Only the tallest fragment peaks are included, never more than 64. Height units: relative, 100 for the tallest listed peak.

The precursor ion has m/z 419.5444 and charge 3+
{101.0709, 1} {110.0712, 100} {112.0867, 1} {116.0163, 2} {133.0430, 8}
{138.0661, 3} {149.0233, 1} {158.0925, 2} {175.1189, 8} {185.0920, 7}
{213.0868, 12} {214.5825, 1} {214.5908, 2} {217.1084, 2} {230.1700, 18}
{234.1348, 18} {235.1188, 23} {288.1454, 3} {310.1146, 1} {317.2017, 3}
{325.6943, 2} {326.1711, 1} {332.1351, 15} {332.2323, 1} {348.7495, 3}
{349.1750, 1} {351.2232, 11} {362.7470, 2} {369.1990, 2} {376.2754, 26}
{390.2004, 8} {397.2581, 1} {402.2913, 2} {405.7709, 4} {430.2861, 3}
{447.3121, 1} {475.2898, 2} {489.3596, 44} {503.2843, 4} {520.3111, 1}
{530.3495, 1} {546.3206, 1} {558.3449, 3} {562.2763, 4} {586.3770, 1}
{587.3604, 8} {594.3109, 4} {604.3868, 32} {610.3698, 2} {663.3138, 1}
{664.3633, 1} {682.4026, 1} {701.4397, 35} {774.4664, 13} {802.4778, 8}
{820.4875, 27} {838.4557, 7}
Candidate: (tmt)-C(cam)LC(cam)PQGHR
Probability correct: 95%
Theoretical neutral mass: 1255.6117 Da
Error: -0.3 ppm
Taxon: Homo sapiens
Neutral mass: 1255.611 Da
Fragment matches: 175.1189 = y1; 369.1990 = y3; 594.3109 = y5; 390.2004 = b1; 503.2843 = b2; 663.3138 = b3; 158.0925 = y1-17; 475.2898 = a2; 101.0709 = immonium Q; 110.0712 = immonium H; 112.0867 = immonium R-17; 133.0430 = immonium C(cam); 230.1700 = tag ion

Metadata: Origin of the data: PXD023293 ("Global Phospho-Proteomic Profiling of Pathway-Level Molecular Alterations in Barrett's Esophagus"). Organism(s): Homo sapiens. Pilot study mapping proteome and phosphoproteome changes in Barrett's esophagus lesions versus paired adjacent normal squamous tissue and biopsies from non-Barrett's patients. Two cohorts of ten biopsies each (discovery, deeply fractionated; validation, shallow) were TMT-multiplexed, with phosphopeptide enrichment. Experimental condition: material: esophageal biopsy; multiplexed: Barrett's esophagus, paired adjacent normal and non-Barrett's control biopsies. Protease: trypsin. These spectra were measured on Q Exactive HF-X. Fragments with a clear isotope pattern were recalculated as singly charged ions.